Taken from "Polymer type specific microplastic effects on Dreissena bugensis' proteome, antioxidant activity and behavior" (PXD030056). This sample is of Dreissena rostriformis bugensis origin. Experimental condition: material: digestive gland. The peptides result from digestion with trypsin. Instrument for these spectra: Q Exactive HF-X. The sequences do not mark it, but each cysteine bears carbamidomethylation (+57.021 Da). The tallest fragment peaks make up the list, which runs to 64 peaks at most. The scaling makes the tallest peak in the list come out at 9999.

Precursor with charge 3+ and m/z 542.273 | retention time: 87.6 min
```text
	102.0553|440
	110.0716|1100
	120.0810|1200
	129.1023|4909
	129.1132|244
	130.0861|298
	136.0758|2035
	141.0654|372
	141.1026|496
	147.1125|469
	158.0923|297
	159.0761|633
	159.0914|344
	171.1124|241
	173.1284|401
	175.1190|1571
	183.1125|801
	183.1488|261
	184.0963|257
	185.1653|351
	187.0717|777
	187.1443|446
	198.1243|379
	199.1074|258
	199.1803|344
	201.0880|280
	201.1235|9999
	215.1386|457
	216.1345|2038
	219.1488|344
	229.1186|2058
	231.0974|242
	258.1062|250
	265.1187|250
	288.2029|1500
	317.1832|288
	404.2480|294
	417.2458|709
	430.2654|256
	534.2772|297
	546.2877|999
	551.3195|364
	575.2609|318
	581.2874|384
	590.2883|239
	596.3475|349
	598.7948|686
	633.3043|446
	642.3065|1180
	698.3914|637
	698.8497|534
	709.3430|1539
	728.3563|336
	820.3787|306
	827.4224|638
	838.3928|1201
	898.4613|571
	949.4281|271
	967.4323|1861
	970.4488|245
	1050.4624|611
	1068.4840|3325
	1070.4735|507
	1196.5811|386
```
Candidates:
1. DLISKTEEYEELR, probability 0.99
Molecular formula: C70H113N17O27
Calculated mass: 1623.7992 Da
Share of listed intensity explained: 64%
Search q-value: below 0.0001
Neutral mass: 1623.797 Da
Order not shown by the fragments: D1-L2
Interpreted peaks: 102.0553 imm. E; 129.1132 imm. R; 136.0758 imm. Y; 158.0923 y(1)-NH3; 175.1190 y(1); 198.1243 int SK-H2O; 201.1235 a(2); 216.1345 int SK; 229.1186 b(2); 231.0974 int TE; 288.2029 y(2); 317.1832 int SKT; 417.2458 y(3); 430.2654 int ISKT; 546.2877 y(4); 598.7948 y(9)²⁺; 633.3043 y(10)-H2O²⁺; 642.3065 y(10)²⁺; 698.8497 y(11)²⁺; 709.3430 y(5); 820.3787 y(6)-H2O; 838.3928 y(6); 898.4613 b(8)-H2O; 949.4281 y(7)-H2O; 967.4323 y(7); 1050.4624 y(8)-H2O; 1068.4840 y(8); 1196.5811 y(9)